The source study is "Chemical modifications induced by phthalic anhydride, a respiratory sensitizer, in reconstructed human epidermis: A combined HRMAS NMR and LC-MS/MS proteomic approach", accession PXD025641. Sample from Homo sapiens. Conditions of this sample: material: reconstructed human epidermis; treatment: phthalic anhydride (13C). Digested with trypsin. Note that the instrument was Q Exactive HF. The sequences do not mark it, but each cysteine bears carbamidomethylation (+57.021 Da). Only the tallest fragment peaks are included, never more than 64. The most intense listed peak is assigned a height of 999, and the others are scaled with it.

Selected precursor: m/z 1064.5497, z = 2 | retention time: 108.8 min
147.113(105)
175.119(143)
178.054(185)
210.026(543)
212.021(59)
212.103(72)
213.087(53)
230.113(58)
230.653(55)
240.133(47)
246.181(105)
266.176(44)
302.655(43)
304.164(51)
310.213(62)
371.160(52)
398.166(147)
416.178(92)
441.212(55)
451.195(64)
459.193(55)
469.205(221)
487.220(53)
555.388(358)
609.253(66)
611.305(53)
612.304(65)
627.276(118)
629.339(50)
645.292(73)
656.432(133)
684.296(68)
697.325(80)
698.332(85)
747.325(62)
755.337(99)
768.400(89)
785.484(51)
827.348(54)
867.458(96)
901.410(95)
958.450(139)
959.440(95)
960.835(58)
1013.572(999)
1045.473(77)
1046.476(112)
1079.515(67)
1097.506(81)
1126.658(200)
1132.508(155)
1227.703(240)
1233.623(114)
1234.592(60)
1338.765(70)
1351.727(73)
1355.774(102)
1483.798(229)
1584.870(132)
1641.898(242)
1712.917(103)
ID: GTEGAAGTGAQTLPMETPLVVK (0.99)
Calculated monoisotopic mass: 2127.0882 Da
Precursor error: -1.6 ppm
Bond coverage: 13 of 21
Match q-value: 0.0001
Protein: Serpin A12 (SERPINA12, Q8IW75)
Species: Homo sapiens
Order not shown by the fragments: G1-A5, G9-A10, P14-M15, P18-V20
Ion assignments:
y9 1013.572
y5 555.388
y16 1641.898
y11 1227.703
y14 1483.798
b6-H2O 469.205
y10 1126.658
b5-H2O 398.166
y6 656.432
y15 1584.870
b8-H2O 627.276
y1 147.113
y2 246.181
y17 1712.917
y12 1355.774
b10-H2O 755.337
b11 901.410
b5 416.178
b13-H2O 1097.506
b8 645.292
internal QT-H2O 212.103
b9-H2O 684.296
internal PLV 310.213
internal QT 230.113
internal PMET 459.193
b6 487.220
y7 785.484